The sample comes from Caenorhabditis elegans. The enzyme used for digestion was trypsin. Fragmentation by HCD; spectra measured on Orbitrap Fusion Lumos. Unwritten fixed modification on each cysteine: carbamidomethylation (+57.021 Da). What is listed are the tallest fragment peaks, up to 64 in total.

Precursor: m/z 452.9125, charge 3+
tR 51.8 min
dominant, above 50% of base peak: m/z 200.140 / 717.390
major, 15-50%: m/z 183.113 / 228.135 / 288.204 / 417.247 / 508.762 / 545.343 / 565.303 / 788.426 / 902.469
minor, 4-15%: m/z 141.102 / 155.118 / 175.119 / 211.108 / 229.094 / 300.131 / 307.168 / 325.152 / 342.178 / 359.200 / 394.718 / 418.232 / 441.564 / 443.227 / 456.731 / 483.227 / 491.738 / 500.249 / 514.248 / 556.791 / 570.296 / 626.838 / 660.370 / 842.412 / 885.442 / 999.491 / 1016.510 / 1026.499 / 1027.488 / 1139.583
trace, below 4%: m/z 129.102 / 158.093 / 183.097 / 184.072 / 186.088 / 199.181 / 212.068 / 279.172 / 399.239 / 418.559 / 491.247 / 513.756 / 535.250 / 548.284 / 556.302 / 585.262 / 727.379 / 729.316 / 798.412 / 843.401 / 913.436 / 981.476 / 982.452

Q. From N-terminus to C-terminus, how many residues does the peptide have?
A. The peptide is 12 residues long.

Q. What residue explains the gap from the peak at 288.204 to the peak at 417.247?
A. The distance between the peaks is 129.043, which fits the residue mass of glutamate (E), 129.043.

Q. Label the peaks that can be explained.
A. 175.119 (y(1) +R), 288.204 (y(2) +I), 417.247 (y(3) +E), 545.343 (y(4) +K), 660.370 (y(5) +D), 717.390 (y(6) +G), 359.200 (y(6)²⁺), 788.426 (y(7) +A), 394.718 (y(7)²⁺), 902.469 (y(8) +N), 1016.510 (y(9) +N), 508.762 (y(9)²⁺), 565.303 (y(10)²⁺ +L), 228.135 (b(2) +NI), 158.093 (y(1)-NH3), 399.239 (y(3)-H2O), 885.442 (y(8)-NH3), 443.227 (y(8)-NH3²⁺), 999.491 (y(9)-NH3), 500.249 (y(9)-NH3²⁺), 556.302 (y(10)-H2O²⁺), 556.791 (y(10)-NH3²⁺), 211.108 (b(2)-NH3), 200.140 (a(2)), 186.088 (internal-NA), 229.094 (internal-NN), 300.131 (internal-NNA), 342.178 (internal-LNN)

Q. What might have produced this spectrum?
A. NILNNAGDKEIR
How sure: very high, 99%

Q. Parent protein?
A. F-ATPase gamma subunit (CELE_Y69A2AR.18, Q95XJ0), residues 120 to 131.

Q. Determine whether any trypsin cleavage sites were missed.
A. Uncut after K9; total 1.

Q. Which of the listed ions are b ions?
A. b2.

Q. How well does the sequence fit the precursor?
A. The expected m/z is 452.9125, making the error 0.0 ppm.